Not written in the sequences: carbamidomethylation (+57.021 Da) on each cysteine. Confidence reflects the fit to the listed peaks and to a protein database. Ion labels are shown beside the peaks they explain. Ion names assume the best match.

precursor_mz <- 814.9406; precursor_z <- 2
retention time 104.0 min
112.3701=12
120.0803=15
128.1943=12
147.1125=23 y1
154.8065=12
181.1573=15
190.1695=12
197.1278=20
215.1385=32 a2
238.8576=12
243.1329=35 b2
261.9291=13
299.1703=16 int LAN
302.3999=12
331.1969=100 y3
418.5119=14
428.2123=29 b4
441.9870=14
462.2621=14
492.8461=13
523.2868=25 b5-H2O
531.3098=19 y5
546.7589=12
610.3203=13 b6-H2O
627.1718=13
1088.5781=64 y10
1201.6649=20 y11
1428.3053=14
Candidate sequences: {"ELANISEIEVSIPSK": 0.90}
Modified residues: none | Theoretical neutral mass: 1627.8669 Da | Error: -0.1 ppm | Matched intensity: 62% | Bond coverage: 6 of 14 | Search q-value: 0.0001 | Taxon: Sparus aurata | Residues the ladder does not order: E1-L2, A3-N4, S6-V10, S11-I12, P13-S14

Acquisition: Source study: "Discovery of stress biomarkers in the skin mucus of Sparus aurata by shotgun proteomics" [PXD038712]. The sample comes from Sparus aurata. Conditions of this sample: material: skin mucus; treatment: hypoxia. Digestion was done with trypsin. The experiment used Q Exactive as its mass spectrometer.